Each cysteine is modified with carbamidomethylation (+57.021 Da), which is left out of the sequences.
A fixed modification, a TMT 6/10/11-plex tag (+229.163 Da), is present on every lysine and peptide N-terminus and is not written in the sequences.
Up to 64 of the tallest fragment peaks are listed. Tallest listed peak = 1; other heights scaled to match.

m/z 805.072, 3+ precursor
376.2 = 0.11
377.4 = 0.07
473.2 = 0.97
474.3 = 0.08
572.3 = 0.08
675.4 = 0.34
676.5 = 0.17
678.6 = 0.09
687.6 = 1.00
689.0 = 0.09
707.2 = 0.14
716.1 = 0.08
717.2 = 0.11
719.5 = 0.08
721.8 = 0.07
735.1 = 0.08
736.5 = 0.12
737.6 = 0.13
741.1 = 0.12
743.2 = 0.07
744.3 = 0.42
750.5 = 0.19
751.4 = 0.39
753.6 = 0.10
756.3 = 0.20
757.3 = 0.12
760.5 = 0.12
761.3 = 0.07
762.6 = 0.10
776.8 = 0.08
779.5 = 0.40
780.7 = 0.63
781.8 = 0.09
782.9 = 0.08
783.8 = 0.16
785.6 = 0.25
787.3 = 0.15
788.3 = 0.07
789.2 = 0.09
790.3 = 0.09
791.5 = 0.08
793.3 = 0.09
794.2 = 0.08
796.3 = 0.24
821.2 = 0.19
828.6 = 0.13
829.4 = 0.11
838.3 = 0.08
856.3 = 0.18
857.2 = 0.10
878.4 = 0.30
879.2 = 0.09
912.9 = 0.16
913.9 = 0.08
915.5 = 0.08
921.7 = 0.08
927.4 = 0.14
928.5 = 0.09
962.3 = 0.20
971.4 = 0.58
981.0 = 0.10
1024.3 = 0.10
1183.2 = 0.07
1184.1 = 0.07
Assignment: no peptide assigned

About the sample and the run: This sample is of Homo sapiens origin. The study asks how the liver proteome and phosphoproteome change when chronic hepatitis C is treated with direct-acting antivirals. Paired liver biopsies from 8 patients, taken before and immediately after treatment, were TMT-labelled and analysed for global proteins and phosphopeptides. The sample: material: liver biopsy; clinical group: chronic hepatitis C virus infection; treatment: before and after direct-acting antiviral therapy mixed in TMT plex. Spectra from Orbitrap Fusion. Expect fragment mass errors of up to 0.5 m/z.